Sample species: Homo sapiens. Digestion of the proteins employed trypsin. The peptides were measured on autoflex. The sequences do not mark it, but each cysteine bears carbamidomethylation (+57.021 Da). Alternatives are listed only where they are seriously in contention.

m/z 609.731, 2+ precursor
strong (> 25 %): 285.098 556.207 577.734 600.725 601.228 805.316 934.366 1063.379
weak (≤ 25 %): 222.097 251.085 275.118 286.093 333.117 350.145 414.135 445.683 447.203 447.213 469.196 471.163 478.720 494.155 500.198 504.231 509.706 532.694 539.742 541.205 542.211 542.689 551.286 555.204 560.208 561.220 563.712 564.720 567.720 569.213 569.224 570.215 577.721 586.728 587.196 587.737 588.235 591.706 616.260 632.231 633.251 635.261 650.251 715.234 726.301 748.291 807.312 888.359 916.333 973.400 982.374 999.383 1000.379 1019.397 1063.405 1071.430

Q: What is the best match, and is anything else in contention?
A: M[Oxidation]HEGDEGPGHH
Posterior probability: 99%

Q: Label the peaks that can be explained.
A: 285.098 is b2+, 350.145 is b3-CH4SO+, 447.213 is y4+, 471.163 is b4+, 504.231 is y5+, 577.734 is precursor-CH4SO++, 600.725 is precursor-H2O++, 601.228 is precursor-NH3++, 715.234 is b6+, 748.291 is y7+, 805.316 is y8+, 934.366 is y9+, 999.383 is b10-CH4SO+, 1000.379 is b10-CH4SO+ isotope, 1063.379 is b10+, 1071.430 is y10+